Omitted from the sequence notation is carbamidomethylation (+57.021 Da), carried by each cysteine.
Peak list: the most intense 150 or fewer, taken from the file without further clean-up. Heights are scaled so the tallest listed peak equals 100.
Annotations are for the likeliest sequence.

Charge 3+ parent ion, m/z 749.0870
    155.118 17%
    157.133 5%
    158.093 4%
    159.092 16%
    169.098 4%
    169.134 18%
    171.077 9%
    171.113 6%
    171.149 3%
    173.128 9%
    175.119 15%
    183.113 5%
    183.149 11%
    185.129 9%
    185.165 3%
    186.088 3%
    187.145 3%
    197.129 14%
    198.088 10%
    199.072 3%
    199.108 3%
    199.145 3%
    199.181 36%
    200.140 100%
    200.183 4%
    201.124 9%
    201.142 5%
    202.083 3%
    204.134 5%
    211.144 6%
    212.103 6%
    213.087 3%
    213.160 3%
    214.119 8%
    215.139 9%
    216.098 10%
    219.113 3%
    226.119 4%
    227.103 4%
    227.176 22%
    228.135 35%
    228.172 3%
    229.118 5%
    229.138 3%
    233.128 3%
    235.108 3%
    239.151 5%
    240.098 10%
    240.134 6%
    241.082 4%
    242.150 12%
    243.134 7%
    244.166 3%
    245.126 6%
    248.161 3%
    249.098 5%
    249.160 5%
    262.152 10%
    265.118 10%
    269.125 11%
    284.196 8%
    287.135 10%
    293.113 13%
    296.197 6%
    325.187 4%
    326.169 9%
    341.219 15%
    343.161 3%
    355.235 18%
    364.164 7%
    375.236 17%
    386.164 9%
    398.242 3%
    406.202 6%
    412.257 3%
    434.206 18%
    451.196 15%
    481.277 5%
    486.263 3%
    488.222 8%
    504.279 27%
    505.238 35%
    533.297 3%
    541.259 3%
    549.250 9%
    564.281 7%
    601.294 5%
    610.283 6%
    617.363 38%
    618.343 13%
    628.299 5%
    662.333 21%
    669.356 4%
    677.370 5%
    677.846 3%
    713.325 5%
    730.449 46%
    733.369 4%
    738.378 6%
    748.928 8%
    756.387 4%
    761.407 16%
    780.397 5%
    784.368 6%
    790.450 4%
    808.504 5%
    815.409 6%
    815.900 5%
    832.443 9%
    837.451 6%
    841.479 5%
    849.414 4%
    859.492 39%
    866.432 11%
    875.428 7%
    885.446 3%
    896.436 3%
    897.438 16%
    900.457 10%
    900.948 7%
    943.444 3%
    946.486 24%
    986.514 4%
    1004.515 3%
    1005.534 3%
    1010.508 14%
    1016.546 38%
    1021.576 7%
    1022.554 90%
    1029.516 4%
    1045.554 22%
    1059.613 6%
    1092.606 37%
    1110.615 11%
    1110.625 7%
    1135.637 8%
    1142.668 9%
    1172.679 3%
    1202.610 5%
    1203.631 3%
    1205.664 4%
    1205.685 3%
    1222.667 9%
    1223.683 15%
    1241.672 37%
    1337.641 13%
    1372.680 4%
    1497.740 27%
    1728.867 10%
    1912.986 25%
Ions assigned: {"158.093": "y1-NH3", "175.119": "y1", "199.181": "a2", "200.183": "a2+i", "227.176": "b2", "245.126": "y2-NH3", "262.152": "y2", "326.169": "PLD internal", "355.235": "b3", "375.236": "y3", "486.263": "y4-H2O", "504.279": "y4", "541.259": "PLDSQ internal", "617.363": "y5", "628.299": "PLDSQS internal", "730.449": "y6", "841.479": "y7-H2O", "859.492": "y7", "1005.534": "y8-NH3", "1022.554": "y8", "1092.606": "b10-H2O", "1110.615": "b10", "1135.637": "y9", "1205.685": "b11-H2O", "1222.667": "y10"}
Peptide: LLQKPLDSQSIYQ(+0.98)LIEISR
P(correct): 99%
Error: +1.2 ppm
Backbone bonds with an ion: 12 of 18
Protein's organism: Mus musculus
Stretches of unproven order: K4-Q9

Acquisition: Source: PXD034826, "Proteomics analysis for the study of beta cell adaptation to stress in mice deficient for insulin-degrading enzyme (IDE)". The sample was prepared from Mus musculus. Sample details: strain: NOD; material: pancreatic islets. Proteins were proteolysed with trypsin. For these measurements the instrument was timsTOF. Fragments with a clear isotope pattern were recalculated as singly charged ions.